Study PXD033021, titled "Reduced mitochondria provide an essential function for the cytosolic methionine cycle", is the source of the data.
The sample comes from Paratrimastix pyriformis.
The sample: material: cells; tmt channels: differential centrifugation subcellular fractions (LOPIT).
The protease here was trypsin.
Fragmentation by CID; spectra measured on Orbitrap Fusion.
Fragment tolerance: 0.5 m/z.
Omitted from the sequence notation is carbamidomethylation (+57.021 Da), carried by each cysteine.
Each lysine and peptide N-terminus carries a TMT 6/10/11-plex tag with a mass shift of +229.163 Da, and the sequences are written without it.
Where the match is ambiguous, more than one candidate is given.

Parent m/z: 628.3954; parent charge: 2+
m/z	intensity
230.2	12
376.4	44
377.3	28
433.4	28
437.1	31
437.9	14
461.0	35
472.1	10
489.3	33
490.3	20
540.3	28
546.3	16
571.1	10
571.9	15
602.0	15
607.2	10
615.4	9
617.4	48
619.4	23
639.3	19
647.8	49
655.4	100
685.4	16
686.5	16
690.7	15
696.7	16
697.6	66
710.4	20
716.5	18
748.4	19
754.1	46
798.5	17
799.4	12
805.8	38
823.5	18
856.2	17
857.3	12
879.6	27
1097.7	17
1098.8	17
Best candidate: FYVALGK, 0.99
Monoisotopic mass: 1254.7742 Da | Matched intensity: 29% | Bonds covered: 6 of 6 | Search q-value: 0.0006 | Neutral mass: 1254.776 Da
Fragment ions:
* 617.4 = y4
* 376.4 = y1
* 433.4 = y2
* 540.3 = b2
* 879.6 = y6
* 619.4 = prec-H2O++
* 710.4 = b4
* 639.3 = b3
* 823.5 = b5
* 716.5 = y5
* 546.3 = y3